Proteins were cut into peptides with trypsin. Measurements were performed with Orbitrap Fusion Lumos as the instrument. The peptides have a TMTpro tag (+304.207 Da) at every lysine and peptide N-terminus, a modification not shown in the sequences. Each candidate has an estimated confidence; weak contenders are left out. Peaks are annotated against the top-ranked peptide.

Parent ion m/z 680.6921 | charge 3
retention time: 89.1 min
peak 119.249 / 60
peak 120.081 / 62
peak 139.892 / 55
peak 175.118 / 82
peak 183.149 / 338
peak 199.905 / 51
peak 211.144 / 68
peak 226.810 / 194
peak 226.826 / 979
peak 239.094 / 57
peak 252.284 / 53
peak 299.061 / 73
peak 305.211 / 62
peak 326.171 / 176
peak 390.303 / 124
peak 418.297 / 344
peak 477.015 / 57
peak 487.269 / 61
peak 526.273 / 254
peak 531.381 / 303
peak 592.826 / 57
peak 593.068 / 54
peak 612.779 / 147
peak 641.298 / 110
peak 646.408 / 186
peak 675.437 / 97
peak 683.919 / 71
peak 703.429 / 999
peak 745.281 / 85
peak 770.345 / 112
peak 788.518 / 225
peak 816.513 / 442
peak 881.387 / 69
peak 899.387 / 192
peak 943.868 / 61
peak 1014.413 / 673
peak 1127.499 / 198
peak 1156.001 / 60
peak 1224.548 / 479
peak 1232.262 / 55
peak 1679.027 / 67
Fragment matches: y1 +R at 175.118 | y4 +FFG at 526.273 | y5 +D at 641.298 | y6 +E at 770.345 | y7 +E at 899.387 | y8 +D at 1014.413 | y9 +I at 1127.499 | y10 +P at 1224.548 | y10^2 at 612.779 | b1 +L at 418.297 | b2 +L at 531.381 | b3 +N[Deamidated] at 646.408 | b4 +G at 703.429 | b5 +I at 816.513 | a1 at 390.303 | a4 at 675.437 | a5 at 788.518 | internal IP-CO at 183.149 | internal IP at 211.144 | internal PID at 326.171 | Imm-F at 120.081 | intact tag at 305.211
Interpretation: LLN[Deamidated]GIPIDEEDFFGR
Reliability: 0.99
PTMs: deamidation on N3
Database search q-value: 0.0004
Measured neutral mass: 2039.054 Da